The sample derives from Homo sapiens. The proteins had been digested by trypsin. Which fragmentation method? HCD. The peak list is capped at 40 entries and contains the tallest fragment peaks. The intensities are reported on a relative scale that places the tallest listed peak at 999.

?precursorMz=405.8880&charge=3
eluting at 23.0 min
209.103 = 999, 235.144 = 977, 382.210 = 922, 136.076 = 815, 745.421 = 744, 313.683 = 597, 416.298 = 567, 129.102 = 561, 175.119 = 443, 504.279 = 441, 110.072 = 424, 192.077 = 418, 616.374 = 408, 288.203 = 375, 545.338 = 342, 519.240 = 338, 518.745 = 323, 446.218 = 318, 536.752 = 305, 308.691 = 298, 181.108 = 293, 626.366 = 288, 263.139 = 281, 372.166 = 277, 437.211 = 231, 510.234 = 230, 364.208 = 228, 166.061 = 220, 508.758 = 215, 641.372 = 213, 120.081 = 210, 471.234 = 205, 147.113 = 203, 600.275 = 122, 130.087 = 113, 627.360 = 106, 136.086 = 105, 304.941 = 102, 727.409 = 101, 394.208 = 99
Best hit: AHYVEAEKLR
ID confidence: 99%
Could also be: none close
Molecular formula: C54H86N16O16
Theoretical neutral mass: 1214.6408 Da
Bonds covered: 9 of 9
Neutral mass: 1214.642 Da
Explained peaks:
175.119 → y1 +R
288.203 → y2 +L
416.298 → y3 +K
545.338 → y4 +E
616.374 → y5 +A
308.691 → y5 2+
745.421 → y6 +E
504.279 → y8 2+ +YV
382.210 → y9 3+ +H
209.103 → b2 +AH
372.166 → b3 +Y
471.234 → b4 +V
600.275 → b5 +E
727.409 → y6-H2O
364.208 → y6-H2O 2+
181.108 → a2
235.144 → int(YV-CO)
263.139 → int(YV)
110.072 → imm(H)
136.076 → imm(Y)